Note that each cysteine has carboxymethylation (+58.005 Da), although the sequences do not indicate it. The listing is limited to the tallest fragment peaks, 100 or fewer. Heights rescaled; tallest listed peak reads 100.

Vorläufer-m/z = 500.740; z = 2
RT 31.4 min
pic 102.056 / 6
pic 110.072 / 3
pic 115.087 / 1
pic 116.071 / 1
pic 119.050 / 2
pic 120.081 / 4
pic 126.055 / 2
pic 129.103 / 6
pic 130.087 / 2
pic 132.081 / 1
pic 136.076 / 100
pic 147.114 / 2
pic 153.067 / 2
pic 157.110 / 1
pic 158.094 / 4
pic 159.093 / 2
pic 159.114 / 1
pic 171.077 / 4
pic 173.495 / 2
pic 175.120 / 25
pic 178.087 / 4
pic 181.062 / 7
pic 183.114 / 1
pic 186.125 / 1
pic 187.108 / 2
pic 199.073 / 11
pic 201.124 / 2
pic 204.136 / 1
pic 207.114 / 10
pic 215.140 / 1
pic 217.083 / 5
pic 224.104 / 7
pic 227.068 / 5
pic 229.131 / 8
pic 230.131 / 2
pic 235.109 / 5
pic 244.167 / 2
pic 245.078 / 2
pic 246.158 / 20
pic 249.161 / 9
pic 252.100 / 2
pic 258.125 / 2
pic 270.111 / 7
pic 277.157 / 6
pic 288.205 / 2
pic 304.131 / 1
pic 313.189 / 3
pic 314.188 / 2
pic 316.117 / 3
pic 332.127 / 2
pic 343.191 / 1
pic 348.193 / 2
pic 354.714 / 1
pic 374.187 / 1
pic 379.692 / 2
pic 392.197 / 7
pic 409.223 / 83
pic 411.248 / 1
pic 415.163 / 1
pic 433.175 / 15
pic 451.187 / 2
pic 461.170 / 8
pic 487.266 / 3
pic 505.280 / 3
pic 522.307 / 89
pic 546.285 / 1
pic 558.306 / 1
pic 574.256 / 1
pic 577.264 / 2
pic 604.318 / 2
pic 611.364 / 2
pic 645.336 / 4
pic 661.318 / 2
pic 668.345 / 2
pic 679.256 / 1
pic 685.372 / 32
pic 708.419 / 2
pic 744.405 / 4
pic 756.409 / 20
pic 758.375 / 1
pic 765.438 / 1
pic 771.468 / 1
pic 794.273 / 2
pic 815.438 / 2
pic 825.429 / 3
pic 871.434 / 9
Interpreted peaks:
  175.120 y1
  246.158 y2
  409.223 y3
  522.307 y4
  685.372 y5
  343.191 y5(2+)
  756.409 y6
  871.434 y7
  245.078 b2
  316.117 b3
  157.110 y1-H2O
  158.094 y1-NH3
  229.131 y2-NH3
  392.197 y3-NH3
  505.280 y4-NH3
  668.345 y5-NH3
  227.068 b2-H2O
  461.170 b4-H2O
  574.256 b5-H2O
  102.056 a1
  217.083 a2
  207.114 AY-CO internal
  235.109 AY internal
  249.161 YL-CO internal
  277.157 YL internal
  348.193 AYL internal
  136.076 imm(Y)
First choice: ES[Formyl]AYLYAR
Confidence: 0.70
Not ruled out: [Formyl]-ESAYLYAR (0.20)
Same sequence; the site is what is uncertain.
Source protein: Mimecan (OGN, A0A8D0X3E2)
Taxon: Sus scrofa
Precursor neutral mass: 999.465 Da

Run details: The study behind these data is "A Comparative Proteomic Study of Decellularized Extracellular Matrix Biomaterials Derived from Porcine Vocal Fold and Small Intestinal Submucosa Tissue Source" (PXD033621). organism=Sus scrofa. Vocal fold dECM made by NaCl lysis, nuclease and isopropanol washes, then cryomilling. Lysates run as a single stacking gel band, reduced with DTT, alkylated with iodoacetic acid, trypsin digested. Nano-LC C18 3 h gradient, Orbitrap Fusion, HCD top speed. Sample conditions: material: vocal fold; treatment: decellularized. Digest: trypsin. The measurements were made on Orbitrap Fusion.